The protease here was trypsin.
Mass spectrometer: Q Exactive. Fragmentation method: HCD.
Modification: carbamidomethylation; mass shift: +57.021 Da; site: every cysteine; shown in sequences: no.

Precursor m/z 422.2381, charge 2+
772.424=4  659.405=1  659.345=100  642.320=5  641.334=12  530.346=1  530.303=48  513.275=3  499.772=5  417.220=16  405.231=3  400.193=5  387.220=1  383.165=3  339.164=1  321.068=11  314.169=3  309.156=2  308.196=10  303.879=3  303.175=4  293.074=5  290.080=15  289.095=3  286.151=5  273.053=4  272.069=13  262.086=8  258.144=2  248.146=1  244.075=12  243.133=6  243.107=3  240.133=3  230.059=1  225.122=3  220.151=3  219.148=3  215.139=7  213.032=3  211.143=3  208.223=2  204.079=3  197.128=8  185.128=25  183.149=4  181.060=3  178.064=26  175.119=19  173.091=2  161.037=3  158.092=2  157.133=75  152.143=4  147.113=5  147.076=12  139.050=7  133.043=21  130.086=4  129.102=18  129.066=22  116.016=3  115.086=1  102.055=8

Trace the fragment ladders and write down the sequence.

Precursor record: m/z 422.2381 | charge 2+ | neutral mass 842.462 Da.

y ions: C-terminus first, starting mass water plus a proton (19.018):
y1 175.119: +156.101 = R
y2 303.175: +128.056 = Q
y3 417.220: +114.045 = N
y4 530.303: +113.083 = L/I
y5 659.345: +129.042 = E
y6 772.424: +113.079 = L/I
Last y ion to MH+: 71.04 = A

With a proton (1.007) as the starting point, the b ladder from the N-terminus reads:
b2 185.128: +184.121 = a mass that would fit A + L/I
b3 314.169: +129.041 = E

Sequence matched: ALELNQR (theoretical mass 842.461 Da). The ladders do not distinguish L from I.

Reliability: 0.99
Fragment assignments: immonium E at 102.055 | a2 at 157.133 | y1-NH3 at 158.092 | y1 at 175.119 | b2 at 185.128 | internal LE-CO at 215.139 | internal LE-H2O at 225.122 | internal NQ at 243.107 | internal LE at 243.133 | y2-NH3 at 286.151 | y2 at 303.175 | b3 at 314.169 | y3-NH3 at 400.193 | y3 at 417.220 | y4-NH3 at 513.275 | y4 at 530.303 | y5-H2O at 641.334 | y5-NH3 at 642.320 | y5 at 659.345 | y6 at 772.424